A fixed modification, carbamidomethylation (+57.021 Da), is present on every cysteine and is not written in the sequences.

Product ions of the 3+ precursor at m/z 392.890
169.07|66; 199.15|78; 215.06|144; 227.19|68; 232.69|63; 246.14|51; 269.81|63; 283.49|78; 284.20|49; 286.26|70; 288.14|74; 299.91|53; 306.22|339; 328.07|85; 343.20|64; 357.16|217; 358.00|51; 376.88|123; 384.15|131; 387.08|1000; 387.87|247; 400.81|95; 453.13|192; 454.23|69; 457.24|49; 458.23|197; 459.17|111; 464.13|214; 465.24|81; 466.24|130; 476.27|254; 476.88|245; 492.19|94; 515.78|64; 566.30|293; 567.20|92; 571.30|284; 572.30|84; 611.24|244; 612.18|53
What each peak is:
  246.14 y2
  464.13 y4
  232.69 y4++
  611.24 y5
  306.22 y5++
  453.13 b4
  227.19 b4++
  566.30 b5
  357.16 b6++
  400.81 b7++
  466.24 b8++
  215.06 a2
  387.08 p-H2O+++
  454.23 b4 isotope
  465.24 y4 isotope
  567.20 b5 isotope
  612.18 y5 isotope
Assignment: NKPIIFSMAR (99%)
Modified residues: none | Calculated mass: 1175.6485 Da | Intensity explained: 56% | Cleavages seen: 5 of 9 | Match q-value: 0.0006

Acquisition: Proteins were cut into peptides with trypsin. MS2 fragmentation method: CID. Fragment tolerance: 0.5 m/z.